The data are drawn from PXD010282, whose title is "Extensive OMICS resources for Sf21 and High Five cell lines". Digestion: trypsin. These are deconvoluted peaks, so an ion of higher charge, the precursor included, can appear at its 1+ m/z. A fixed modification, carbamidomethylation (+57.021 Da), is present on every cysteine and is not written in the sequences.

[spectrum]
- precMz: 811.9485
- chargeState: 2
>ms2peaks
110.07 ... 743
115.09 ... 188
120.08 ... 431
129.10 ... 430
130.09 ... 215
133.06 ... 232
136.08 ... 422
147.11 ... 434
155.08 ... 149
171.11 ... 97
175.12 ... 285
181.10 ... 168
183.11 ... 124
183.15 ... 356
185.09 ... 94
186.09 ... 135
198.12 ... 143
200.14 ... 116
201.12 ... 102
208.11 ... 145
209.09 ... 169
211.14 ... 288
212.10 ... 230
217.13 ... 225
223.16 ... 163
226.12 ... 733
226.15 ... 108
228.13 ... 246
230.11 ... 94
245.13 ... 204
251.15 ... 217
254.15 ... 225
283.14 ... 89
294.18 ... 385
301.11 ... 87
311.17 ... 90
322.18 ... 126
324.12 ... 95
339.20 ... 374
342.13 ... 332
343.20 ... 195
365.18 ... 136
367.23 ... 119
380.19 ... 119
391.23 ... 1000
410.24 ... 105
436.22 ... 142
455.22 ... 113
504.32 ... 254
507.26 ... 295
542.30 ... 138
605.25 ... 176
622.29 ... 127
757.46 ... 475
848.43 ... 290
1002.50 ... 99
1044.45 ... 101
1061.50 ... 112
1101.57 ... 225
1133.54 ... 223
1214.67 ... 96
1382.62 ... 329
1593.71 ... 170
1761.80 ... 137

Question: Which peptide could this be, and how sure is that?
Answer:
#1 QPLNADVQPGVLPFK (confident)

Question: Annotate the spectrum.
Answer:
* 391.23 = y3+
* 226.12 = b2+
* 757.46 = y7+
* 147.11 = y1+
* 120.08 = imm. F
* 129.10 = y1-H2O+
* 294.18 = y2+
* 339.20 = b3+
* 183.15 = int(PL-CO)
* 507.26 = b5-NH3+
* 848.43 = b8-H2O+
* 211.14 = int(PL)
* 504.32 = y4+
* 228.13 = int(LN)
* 254.15 = int(PGV)
* 217.13 = int(PF-CO)
* 1101.57 = b11-H2O+
* 130.09 = y1-NH3+
* 245.13 = int(PF)
* 209.09 = b2-NH3+
* 155.08 = int(PG)
* 208.11 = b2-H2O+
* 198.12 = a2+
* 436.22 = b4-NH3+
* 186.09 = int(NA)
* 322.18 = b3-NH3+
* 367.23 = int(PGVL)
* 200.14 = int(LN-CO)
* 1002.50 = b10-H2O+
* 283.14 = int(QPG)
* 301.11 = int(NAD)

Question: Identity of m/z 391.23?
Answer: That peak, m/z 391.23, is y3+: the last 3 residues (PFK), charge 1+.

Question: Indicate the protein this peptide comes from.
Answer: SFRICE_007083 (SFRICE_007083, A0A2H1VN70, Spodoptera frugiperda), residues 794 to 808; the same sequence is also encoded elsewhere (other genes: 2).

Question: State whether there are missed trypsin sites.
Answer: The peptide contains none.